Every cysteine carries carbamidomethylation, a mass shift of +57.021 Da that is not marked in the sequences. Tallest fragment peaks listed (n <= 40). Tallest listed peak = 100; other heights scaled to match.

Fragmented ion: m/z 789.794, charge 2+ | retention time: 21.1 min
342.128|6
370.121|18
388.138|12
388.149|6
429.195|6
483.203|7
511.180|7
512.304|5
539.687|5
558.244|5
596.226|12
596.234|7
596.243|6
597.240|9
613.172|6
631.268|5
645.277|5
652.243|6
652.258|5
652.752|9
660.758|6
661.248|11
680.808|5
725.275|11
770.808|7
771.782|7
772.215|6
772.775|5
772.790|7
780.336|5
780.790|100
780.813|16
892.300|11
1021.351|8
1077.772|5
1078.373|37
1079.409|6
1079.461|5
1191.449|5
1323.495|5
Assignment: EEELGEY[Phospho]Y[Phospho]MKK - near certain
Modified residues: phosphorylation on Y7 and phosphorylation on Y8
Matched intensity: 62%
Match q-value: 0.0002
Protein: Transcription elongation factor SPT5 (SUPT5H, O00267)
Residues: 134-144
Organism: Homo sapiens
Residues the ladder does not order: Y7-K11
What each peak is: 370.121 -> b3-H2O, 388.138 -> b3, 429.195 -> int(EELG), 483.203 -> b4-H2O, 511.180 -> y6++, 539.687 -> y7++, 558.244 -> b5, 596.234 -> y8++, 631.268 -> y4-H2O, 652.243 -> y9-NH3++, 660.758 -> y9++, 725.275 -> y10++, 780.790 -> p-H2O++, 892.300 -> y5, 1021.351 -> y6, 1078.373 -> y7, 1191.449 -> y8

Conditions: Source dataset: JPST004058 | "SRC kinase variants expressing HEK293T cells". Source organism: Homo sapiens. Conditions of this sample: strain: HEK293T; material: cell lysate; extract: TiO2 phosphopeptide enrichment. Protein cleavage by trypsin.